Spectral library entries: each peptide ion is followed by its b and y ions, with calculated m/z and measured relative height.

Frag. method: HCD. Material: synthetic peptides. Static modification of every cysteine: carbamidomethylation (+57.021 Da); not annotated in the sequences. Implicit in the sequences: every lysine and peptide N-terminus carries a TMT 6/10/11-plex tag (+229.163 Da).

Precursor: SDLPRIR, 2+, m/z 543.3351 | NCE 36
    175.119 [34] <y1>
    288.203 [9] <y2>
    317.202 [6] <b1>
    327.724 [10] <y5^2>
    399.737 [16] <b5^2>
    432.229 [100] <b2>
    456.279 [5] <b6^2>
    541.357 [12] <y4>
    545.313 [25] <b3>
    654.441 [53] <y5>
    769.468 [3] <y6>
    798.467 [6] <b5>

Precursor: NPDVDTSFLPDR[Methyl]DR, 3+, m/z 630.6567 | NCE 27
    175.119 [35] <y1>
    230.635 [44] <y3^2>
    290.146 [2] <y2>
    336.675 [8] <y5^2>
    344.213 [12] <b1>
    393.217 [4] <y6^2>
    510.267 [2] <y8^2>
    556.293 [19] <b3>
    560.791 [100] <y9^2>
    667.839 [30] <y11^2>
    672.342 [8] <y5>
    770.388 [29] <b5>
    773.878 [13] <y13^2>
    800.912 [2] <b12^2>
    858.426 [36] <b13^2>
    958.468 [3] <b7>
    1105.536 [4] <b8>
    1218.620 [3] <b9>
    1430.700 [7] <b11>

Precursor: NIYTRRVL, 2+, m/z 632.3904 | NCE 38
    231.170 [13] <y2>
    344.213 [47] <b1>
    387.271 [42] <y3>
    439.258 [16] <b5^2>
    457.297 [39] <b2>
    517.309 [100] <b6^2>
    543.373 [9] <y4>
    566.843 [36] <b7^2>
    620.361 [27] <b3>
    721.408 [13] <b4>
    807.484 [16] <y6>
    877.509 [18] <b5>

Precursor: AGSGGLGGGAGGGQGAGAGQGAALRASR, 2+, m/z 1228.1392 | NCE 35
    175.119 [75] <y1>
    301.207 [50] <b1>
    333.188 [50] <y3>
    358.229 [25] <b2>
    445.261 [50] <b3>
    559.304 [25] <b5>
    672.388 [75] <b6>
    729.409 [50] <b7>
    843.452 [25] <b9>
    892.449 [25] <y22^2>
    914.489 [25] <b10>
    971.511 [25] <b11>
    977.502 [25] <y24^2>
    1006.012 [25] <y25^2>
    1028.532 [25] <b12>
    1078.039 [25] <y27^2>
    1097.567 [50] <b26^2>
    1141.083 [75] <b27^2>
    1213.612 [100] <b14>
    1242.666 [25] <y14>
    1341.671 [25] <b16>
    1469.729 [25] <b18>